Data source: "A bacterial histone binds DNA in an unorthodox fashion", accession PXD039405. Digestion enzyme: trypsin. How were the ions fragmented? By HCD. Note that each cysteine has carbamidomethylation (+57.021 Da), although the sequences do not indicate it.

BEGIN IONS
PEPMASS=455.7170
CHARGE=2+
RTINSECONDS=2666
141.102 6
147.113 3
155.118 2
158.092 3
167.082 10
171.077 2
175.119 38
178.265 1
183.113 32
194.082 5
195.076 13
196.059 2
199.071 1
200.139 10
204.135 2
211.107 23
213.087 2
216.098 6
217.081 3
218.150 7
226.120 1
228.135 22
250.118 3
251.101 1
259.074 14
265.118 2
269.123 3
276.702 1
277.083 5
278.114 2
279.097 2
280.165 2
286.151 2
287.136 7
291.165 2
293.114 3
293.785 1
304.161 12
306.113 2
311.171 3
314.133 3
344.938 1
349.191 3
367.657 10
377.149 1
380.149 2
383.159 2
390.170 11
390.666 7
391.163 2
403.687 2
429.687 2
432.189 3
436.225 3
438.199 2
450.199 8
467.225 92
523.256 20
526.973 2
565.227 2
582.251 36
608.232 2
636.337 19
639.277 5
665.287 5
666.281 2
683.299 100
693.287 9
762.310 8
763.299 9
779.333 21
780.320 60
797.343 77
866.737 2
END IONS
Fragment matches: 175.119 is y1; 304.161 is y2; 467.225 is y3; 582.251 is y4; 683.299 is y5; 797.343 is y6; 228.135 is b2; 158.092 is y1-NH3; 286.151 is y2-H2O; 287.136 is y2-NH3; 450.199 is y3-NH3; 565.227 is y4-NH3; 665.287 is y5-H2O; 779.333 is y6-H2O; 780.320 is y6-NH3; 390.170 is y6-H2O²⁺; 390.666 is y6-NH3²⁺; 211.107 is b2-NH3; 311.171 is b3-H2O; 200.139 is a2; 199.071 is internal TD-H2O; 216.098 is internal NT; 217.081 is internal TD; 251.101 is internal DY-CO; 265.118 is internal YE-CO; 279.097 is internal DY; 293.114 is internal YE
Leading candidate: LNTDYER (prob. 99%)
Mass error: +0.3 ppm; Matched intensity: 70%; Bond coverage: 6 of 6; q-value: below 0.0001; Source protein: Pyruvate, phosphate dikinase (B9G79_12955, A0A1Z3NAB0); Taxon: Bdellovibrio bacteriovorus
Likely also present: EM(ox)ISSMAK (2+, m/z 456.71): 147.113 is y1; 218.150 is y2; 277.083 is b2; 349.191 is y3; 436.225 is y4; 523.256 is y5; 636.337 is y6